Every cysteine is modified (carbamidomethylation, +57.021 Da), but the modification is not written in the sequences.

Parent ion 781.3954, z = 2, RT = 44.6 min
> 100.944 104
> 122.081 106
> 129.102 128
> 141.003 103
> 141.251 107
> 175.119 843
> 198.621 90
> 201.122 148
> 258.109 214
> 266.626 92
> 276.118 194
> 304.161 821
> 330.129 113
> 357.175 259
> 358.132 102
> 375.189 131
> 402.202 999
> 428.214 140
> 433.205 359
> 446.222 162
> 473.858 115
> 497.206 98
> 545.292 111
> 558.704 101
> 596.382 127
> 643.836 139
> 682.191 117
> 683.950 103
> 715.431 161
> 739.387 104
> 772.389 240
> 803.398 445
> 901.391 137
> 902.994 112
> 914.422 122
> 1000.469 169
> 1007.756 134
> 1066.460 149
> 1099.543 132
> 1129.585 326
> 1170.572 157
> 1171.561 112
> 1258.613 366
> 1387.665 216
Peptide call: SSTVAVVDVRDEER, 0.99
Backbone bonds with an ion: 8 of 13
Fragment annotation:
> 100.944 104 ?
> 122.081 106 ?
> 129.102 128 ?
> 141.003 103 ?
> 141.251 107 ?
> 175.119 843 y1
> 198.621 90 ?
> 201.122 148 internal-TV
> 258.109 214 b3-H2O
> 266.626 92 ?
> 276.118 194 b3
> 304.161 821 y2
> 330.129 113 ?
> 357.175 259 b4-H2O
> 358.132 102 ?
> 375.189 131 b4
> 402.202 999 ?
> 428.214 140 b5-H2O
> 433.205 359 y3
> 446.222 162 b5
> 473.858 115 ?
> 497.206 98 ?
> 545.292 111 b6
> 558.704 101 ?
> 596.382 127 ?
> 643.836 139 y11++
> 682.191 117 ?
> 683.950 103 ?
> 715.431 161 ?
> 739.387 104 ?
> 772.389 240 prec-H2O++
> 803.398 445 y6
> 901.391 137 y7-NH3
> 902.994 112 ?
> 914.422 122 ?
> 1000.469 169 y8-NH3
> 1007.756 134 ?
> 1066.460 149 ?
> 1099.543 132 y9-NH3
> 1129.585 326 b11
> 1170.572 157 y10-NH3
> 1171.561 112 ?
> 1258.613 366 b12
> 1387.665 216 b13

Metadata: This one is from Marchantia polymorpha. Recorded for this sample: run type: fraction series; material: thallus with rhizoids; pooled conditions: Tak-1, Tak-2, Mpfer-1, Mpmri-1; extract: strong cation exchange fractionation; fraction: SCX fraction 6. Protease: trypsin. Instrument and fragmentation method: Q Exactive Plus, HCD.